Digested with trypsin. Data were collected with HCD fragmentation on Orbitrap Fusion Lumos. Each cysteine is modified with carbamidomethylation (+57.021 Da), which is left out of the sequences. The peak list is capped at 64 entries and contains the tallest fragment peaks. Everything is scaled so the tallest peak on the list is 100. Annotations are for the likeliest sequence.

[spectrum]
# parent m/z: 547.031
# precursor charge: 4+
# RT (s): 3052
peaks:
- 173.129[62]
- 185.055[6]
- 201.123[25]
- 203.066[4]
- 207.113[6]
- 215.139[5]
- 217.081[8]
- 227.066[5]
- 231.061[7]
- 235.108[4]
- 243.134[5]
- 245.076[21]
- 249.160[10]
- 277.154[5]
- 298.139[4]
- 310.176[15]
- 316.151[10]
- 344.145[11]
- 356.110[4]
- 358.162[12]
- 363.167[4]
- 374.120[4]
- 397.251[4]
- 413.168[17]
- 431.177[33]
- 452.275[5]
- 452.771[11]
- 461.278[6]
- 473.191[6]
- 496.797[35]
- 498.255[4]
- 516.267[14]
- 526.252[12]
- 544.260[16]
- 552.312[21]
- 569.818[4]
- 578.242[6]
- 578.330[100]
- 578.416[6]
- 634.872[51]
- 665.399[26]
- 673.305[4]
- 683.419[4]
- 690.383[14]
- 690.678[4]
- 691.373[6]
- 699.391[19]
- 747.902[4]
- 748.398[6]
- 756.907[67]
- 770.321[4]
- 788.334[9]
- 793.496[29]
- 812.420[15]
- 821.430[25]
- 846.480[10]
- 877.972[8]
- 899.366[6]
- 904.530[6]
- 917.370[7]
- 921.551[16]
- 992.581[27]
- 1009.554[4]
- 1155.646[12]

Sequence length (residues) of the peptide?
The peptide has 17 residues.

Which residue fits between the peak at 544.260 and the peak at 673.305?
Here the gap is 129.045, a match for glutamate (E) with its residue mass of 129.043.

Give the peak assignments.
a2 = 173.13 | b2 = 201.12 | DD-CO internal = 203.07 | YA-CO internal = 207.11 | LE-CO internal = 215.14 | ED-CO internal = 217.08 | ED-H2O internal = 227.07 | DD internal = 231.06 | YA internal = 235.11 | LE internal = 243.13 | ED internal = 245.08 | LY-CO internal = 249.16 | LY internal = 277.15 | b3-H2O = 298.14 | y2 = 310.18 | b3 = 316.15 | IDD internal = 344.15 | EDE-H2O internal = 356.11 | DLE internal = 358.16 | YAQ internal = 363.17 | EDE internal = 374.12 | y5++ = 397.25 | b4-H2O = 413.17 | b4 = 431.18 | y6-NH3++ = 452.77 | y6++ = 461.28 | DDLE internal = 473.19 | y7++ = 496.80 | a5 = 516.27 | b5-H2O = 526.25 | b5 = 544.26 | y3 = 552.31 | y8-NH3++ = 569.82 | y8++ = 578.33 | y9++ = 634.87 | y4 = 665.40 | b6 = 673.31 | y10-H2O++ = 690.38 | y10++ = 699.39 | y11-H2O++ = 747.90 | y11-NH3++ = 748.40 | y11++ = 756.91 | b7-H2O = 770.32 | b7 = 788.33 | y5 = 793.50 | y12-H2O++ = 812.42 | y12++ = 821.43 | y13++ = 877.97 | b8-H2O = 899.37 | y6-NH3 = 904.53 | b8 = 917.37 | y6 = 921.55 | y7 = 992.58 | y8 = 1155.65

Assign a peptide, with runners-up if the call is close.
- SIDDLEDELYAQKLK[+114.0429]YK [99%]